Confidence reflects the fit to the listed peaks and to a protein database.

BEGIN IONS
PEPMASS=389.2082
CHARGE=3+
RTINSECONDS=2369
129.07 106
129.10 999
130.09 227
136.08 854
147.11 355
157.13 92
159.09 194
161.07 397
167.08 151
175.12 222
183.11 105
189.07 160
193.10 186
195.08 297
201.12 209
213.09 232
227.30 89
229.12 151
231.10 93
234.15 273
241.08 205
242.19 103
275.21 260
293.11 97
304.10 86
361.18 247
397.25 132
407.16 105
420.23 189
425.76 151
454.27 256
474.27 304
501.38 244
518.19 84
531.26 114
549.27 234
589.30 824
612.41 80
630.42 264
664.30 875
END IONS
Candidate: EEGGYEIIKK
Confidence: 99%
Mods: none
Molecular formula: C52H84N12O18
Matched intensity: 42%
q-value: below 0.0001
Fragment ions:
ion	m/z
y(1)-H2O	129.10
immonium Y	136.08
y(1)	147.11
y(5)	630.42
y(2)	275.21
y(8) 2+	454.27
y(4)	501.38
y(1)-NH3	130.09
b(2)-H2O	241.08
y(7) 2+	425.76
y(6) 2+	397.25
internal-EGGY	407.16
a(2)	231.10
b(5)-H2O	518.19
y(5)-H2O	612.41

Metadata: This one is from Arabidopsis thaliana. Seedlings in ½ MS or nitrogen-free ½ MS overnight, 50 µM biotin 1 h; streptavidin pull-down, on-bead trypsin digestion; nanoLC C18 120 min gradient, Orbitrap Exploris 480 DDA with FAIMS (CV −45/−60/−75 V). Experimental condition: strain: Col-0; material: seedlings, 7-day-old; extract: streptavidin pull-down of biotinylated proteins, on-bead trypsin digest. Protein cleavage by trypsin. Instrument: Orbitrap Exploris 480 (fragmentation by HCD).